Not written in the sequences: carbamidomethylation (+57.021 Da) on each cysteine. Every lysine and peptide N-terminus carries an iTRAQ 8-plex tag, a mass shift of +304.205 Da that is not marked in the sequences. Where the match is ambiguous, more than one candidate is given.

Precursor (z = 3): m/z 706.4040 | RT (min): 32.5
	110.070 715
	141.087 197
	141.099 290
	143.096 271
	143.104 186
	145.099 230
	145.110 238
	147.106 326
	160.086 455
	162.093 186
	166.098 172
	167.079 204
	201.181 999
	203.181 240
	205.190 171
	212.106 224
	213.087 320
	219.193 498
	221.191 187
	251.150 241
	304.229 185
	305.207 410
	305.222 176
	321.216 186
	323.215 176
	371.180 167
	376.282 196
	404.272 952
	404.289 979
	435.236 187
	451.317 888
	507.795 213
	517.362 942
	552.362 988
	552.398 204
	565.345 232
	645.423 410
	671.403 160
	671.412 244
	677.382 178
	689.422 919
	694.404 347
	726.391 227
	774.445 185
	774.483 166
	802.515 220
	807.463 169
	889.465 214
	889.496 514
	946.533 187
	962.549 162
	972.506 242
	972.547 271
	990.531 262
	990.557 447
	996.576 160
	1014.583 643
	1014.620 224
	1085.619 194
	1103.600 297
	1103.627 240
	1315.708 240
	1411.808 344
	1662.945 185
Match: VLQEDTLPDLHTK, 0.99
Mods: only the fixed ones
Molecular formula: C80[13C]14H157N23[15N]2O29
Theoretical neutral mass: 2116.1989 Da
Mass error: -4.1 ppm
Backbone bonds with an ion: 10 of 12
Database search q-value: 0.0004
Source protein: Basigin (Bsg, P18572)
Protein positions: 177-189
Neutral mass: 2116.190 Da
Order not shown by the fragments: E4-D5, P8-D9
Ion assignments:
mz,ion
451.317,y1
552.362,y2
689.422,y3
802.515,y4
1014.583,y6
507.795,y6²⁺
404.289,b1
517.362,b2
645.423,b3
889.496,b5
990.531,b6
1103.627,b7
1315.708,b9
671.412,y3-H2O
996.576,y6-H2O
972.547,b6-H2O
1085.619,b7-H2O
376.282,a1
962.549,a6
213.087,int PD
251.150,int LH
110.070,immonium H

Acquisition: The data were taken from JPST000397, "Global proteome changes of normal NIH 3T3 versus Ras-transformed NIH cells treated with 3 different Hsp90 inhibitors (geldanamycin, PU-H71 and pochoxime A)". Biological source: Mus musculus. An isogenic pair of normal and Ras-transformed NIH-3T3 mouse fibroblasts was used to test how three chemically different Hsp90 inhibitors (geldanamycin, PU-H71, pochoxime A) change the proteome, and whether transformed cells are more sensitive. Cells were treated at IC25 doses or with DMSO for 24 h, and the eight conditions were multiplexed with iTRAQ 8-plex in three biological experiments, each fractionated before LC-MS/MS. The sample: material: cultured fibroblast cells; time: 24 h treatment; medium: DMEM with 10% fetal bovine serum; mixed in run: normal NIH-3T3 and Ras-transformed NIH-3T3 cells treated with vehicle (DMSO), geldanamycin, PU-H71 or pochoxime A. Peptides were produced with trypsin as the protease. The mass spectrometer was TripleTOF 5600.